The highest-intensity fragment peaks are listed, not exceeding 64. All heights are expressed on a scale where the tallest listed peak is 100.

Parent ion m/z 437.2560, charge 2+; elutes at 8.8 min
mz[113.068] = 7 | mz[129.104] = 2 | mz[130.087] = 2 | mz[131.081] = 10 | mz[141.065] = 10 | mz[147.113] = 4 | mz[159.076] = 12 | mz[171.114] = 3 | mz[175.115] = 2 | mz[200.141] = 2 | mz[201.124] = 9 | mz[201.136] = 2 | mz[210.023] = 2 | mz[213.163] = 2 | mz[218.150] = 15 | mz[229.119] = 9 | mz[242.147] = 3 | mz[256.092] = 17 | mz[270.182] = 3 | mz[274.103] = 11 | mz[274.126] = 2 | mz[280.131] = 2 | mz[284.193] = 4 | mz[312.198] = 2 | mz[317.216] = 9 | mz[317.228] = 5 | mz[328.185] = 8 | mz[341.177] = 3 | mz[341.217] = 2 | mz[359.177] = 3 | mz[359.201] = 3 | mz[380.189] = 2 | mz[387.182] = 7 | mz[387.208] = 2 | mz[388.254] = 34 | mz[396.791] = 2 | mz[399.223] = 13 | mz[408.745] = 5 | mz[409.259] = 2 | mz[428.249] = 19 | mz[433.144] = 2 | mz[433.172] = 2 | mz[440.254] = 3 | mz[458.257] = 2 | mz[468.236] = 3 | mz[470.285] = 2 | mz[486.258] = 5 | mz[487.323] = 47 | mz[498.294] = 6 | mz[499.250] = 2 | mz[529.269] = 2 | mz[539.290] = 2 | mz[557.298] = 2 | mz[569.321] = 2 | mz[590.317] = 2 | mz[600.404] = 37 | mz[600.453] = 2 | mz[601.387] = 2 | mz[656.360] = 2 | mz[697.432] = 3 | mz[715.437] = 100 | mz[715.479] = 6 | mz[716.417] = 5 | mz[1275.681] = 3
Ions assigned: y(1)-H2O+ (129.104), y(1)-NH3+ (130.087), a(2)+ (131.081), b(2)-H2O+ (141.065), y(1)+ (147.113), b(2)+ (159.076), VA internal (171.114), y(2)-H2O+ (200.141), y(2)-NH3+ (201.124), y(2)+ (218.150), DL internal (229.119), AVA internal (242.147), b(3)-H2O+ (256.092), VAV internal (270.182), b(3)+ (274.103), y(3)+ (317.216), DLV internal (328.185), VAVA internal (341.217), b(4)+ (387.182), y(4)+ (388.254), DLVA internal (399.223), y(8)++ (408.745), p-H2O++ (428.249), a(5)+ (458.257), b(5)+ (486.258), y(5)+ (487.323), b(6)-H2O+ (539.290), b(6)+ (557.298), y(6)+ (600.404), b(7)+ (656.360), y(7)-H2O+ (697.432), y(7)+ (715.437)
Peptide call: GTDLVAVAK, 99%
Matched intensity: 83%; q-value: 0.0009; Order not shown by the fragments: none

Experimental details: The analysed material came from Pseudomonas syringae. The proteins underwent trypsin digestion. The spectra were recorded on TripleTOF 5600.